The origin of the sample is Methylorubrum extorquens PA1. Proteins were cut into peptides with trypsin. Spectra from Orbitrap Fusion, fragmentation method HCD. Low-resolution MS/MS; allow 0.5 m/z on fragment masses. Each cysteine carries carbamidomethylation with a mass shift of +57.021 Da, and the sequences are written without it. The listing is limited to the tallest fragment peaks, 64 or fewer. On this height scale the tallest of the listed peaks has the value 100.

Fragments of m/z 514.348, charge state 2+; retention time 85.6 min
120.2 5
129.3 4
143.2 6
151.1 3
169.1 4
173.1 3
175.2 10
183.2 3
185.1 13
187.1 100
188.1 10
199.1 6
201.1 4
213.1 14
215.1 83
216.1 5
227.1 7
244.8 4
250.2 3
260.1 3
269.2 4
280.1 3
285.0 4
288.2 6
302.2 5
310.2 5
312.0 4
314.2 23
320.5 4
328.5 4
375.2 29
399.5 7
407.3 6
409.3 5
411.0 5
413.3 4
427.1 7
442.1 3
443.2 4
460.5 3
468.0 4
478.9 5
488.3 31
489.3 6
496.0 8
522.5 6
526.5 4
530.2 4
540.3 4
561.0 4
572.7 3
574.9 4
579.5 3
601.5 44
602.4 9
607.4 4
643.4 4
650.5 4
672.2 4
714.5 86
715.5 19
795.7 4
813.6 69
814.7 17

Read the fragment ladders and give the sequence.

Precursor (2+) at m/z 514.348: neutral mass 1026.681 Da.

y-ion ladder, read starting at the C-terminus, from H2O plus a proton (19.018):
y1 175.2: +156.2 = R
y2 288.2: +113.0 = L/I
y3 375.2: +87.0 = S
y4 488.3: +113.1 = L/I
y5 601.5: +113.2 = L/I
y6 714.5: +113.0 = L/I
y7 813.6: +99.1 = V
From the final y ion to the whole peptide (MH+): 214.1 = a gap (could be D + V, or L/I + T, in either order)

b ions, from the N-terminus, starting at a proton (1.007):
b2 215.1: +214.1 = a gap (could be D + V, or L/I + T, in either order)
b3 314.2: +99.1 = V
b5 540.3: +226.1 = a gap (could be E + P, or L/I + L/I, in either order)

Reading, N- to C-terminus: <gap 214.1>VLLLSLR (unresolved stretches are given as masses). L is written for L/I.

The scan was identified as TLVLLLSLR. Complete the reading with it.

214.1 Da is TL, whose residues add up to 214.132.
Peptide mass: 1026.680 Da (calculated).

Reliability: 99%
Matched peaks: 175.2 y1; 288.2 y2; 375.2 y3; 488.3 y4; 601.5 y5; 714.5 y6; 813.6 y7; 215.1 b2; 314.2 b3; 540.3 b5; 409.3 b4-H2O; 187.1 a2; 489.3 y4 M+1; 602.4 y5 M+1; 715.5 y6 M+1; 814.7 y7 M+1